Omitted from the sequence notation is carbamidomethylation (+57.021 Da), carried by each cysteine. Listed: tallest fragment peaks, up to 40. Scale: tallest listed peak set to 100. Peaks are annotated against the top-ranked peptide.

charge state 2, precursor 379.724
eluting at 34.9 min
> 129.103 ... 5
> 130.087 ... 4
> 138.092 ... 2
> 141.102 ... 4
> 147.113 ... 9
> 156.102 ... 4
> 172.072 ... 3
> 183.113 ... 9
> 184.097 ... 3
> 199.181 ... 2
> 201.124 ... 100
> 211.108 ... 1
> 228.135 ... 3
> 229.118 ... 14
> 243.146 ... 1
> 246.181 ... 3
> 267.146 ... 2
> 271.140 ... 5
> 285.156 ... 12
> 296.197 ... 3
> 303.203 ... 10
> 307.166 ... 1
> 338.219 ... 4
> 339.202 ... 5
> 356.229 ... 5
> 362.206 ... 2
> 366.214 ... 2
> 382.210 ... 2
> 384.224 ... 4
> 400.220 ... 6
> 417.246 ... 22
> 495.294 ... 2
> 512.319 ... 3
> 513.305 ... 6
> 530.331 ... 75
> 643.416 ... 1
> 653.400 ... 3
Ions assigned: 147.113 [y1]; 246.181 [y2]; 303.203 [y3]; 417.246 [y4]; 530.331 [y5]; 643.416 [y6]; 229.118 [b2]; 129.103 [y1-H2O]; 130.087 [y1-NH3]; 400.220 [y4-NH3]; 513.305 [y5-NH3]; 211.108 [b2-H2O]; 201.124 [a2]; 172.072 [NG internal]; 228.135 [LN internal]; 271.140 [NGV internal]; 285.156 [LNG internal]; 384.224 [LNGV internal]
Sequence: DLLNGVK
Assignment confidence: 99%
PTMs: none | Monoisotopic mass: 757.4334 Da | Explained intensity: 83% | Measured neutral mass: 757.433 Da | Order not shown by the fragments: none

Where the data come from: Species of origin: Homo sapiens. Proteins were proteolysed with trypsin. Fragmentation | HCD.